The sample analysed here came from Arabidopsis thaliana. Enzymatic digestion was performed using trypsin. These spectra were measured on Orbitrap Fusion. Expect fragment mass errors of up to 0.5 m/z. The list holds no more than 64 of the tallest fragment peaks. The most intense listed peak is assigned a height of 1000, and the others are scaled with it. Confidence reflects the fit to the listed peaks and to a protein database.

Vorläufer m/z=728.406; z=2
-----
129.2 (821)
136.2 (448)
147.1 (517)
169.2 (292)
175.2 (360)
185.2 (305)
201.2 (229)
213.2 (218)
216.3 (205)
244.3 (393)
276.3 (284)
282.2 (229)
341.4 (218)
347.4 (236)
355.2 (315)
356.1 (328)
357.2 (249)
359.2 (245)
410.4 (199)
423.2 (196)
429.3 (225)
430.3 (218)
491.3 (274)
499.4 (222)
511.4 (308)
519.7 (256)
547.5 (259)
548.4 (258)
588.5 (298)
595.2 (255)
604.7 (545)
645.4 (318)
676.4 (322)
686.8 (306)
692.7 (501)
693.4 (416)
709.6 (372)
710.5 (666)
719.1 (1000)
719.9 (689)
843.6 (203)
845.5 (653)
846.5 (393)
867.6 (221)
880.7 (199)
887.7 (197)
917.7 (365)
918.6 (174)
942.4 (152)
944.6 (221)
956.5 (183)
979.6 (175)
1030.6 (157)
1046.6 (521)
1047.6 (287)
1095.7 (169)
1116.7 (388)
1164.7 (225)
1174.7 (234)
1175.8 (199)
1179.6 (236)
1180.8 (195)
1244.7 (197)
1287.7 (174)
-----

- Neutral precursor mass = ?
  The neutral mass is 1454.797 Da, from (m/z − 1.00728) × 2.

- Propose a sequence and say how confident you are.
  * APLKEEIQSLAEK, 99%

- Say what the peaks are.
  {"y(1)": 147.1, "y(2)": 276.3, "y(3)": 347.4, "y(5)": 547.5, "y(8)": 917.7, "y(9)": 1046.6, "y(10)": 1174.7, "y(11)": 1287.7, "b(2)": 169.2, "b(3)": 282.2, "b(4)": 410.4, "y(1)-H2O": 129.2, "b(9)-NH3": 979.6, "a(5)": 511.4, "parent-H2O++": 719.1, "y(8) isotope": 918.6, "y(9) isotope": 1047.6, "y(10) isotope": 1175.8}

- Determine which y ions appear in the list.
  y1, y2, y3, y5, y8, y9, y10 and y11.